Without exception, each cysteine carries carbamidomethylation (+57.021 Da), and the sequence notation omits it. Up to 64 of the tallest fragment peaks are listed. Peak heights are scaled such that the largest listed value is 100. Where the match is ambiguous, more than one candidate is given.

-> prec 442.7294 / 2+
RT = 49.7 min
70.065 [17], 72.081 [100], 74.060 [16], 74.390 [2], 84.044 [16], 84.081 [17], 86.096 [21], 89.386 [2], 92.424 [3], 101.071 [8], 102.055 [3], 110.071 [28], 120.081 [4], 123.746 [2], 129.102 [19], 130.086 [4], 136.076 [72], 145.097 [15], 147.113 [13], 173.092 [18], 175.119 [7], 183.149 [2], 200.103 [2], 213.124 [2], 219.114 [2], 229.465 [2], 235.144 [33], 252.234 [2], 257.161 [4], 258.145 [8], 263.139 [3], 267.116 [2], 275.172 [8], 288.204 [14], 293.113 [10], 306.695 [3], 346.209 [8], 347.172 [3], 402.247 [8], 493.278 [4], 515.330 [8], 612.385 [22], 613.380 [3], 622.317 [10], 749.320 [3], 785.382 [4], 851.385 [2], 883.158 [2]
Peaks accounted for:
72.08	imm(V)
84.04	imm(E-H2O)
84.08	imm(K-NH3)
101.07	imm(Q)
102.06	imm(E)
120.08	imm(F)
129.10	y1-H2O
130.09	y1-NH3
136.08	imm(Y)
147.11	y1
200.10	internal-AQ
219.11	internal-FA
235.14	a2
257.16	y2-H2O
258.15	y2-NH3
263.14	b2
275.17	y2
293.11	internal-YE
346.21	y3
347.17	internal-FAQ
493.28	y4
622.32	y5
785.38	y6
Top hit: VYEFAQK
Certainty: 0.99
PTMs: none; Molecular formula: C42H61N9O12; Calculated mass: 883.4440 Da; Explained intensity: 63%; Bonds covered: 6 of 6; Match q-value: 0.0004; Organism: Helicobacter pylori; Precursor neutral mass: 883.444 Da; Order not shown by the fragments: none

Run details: Proteolysis: trypsin.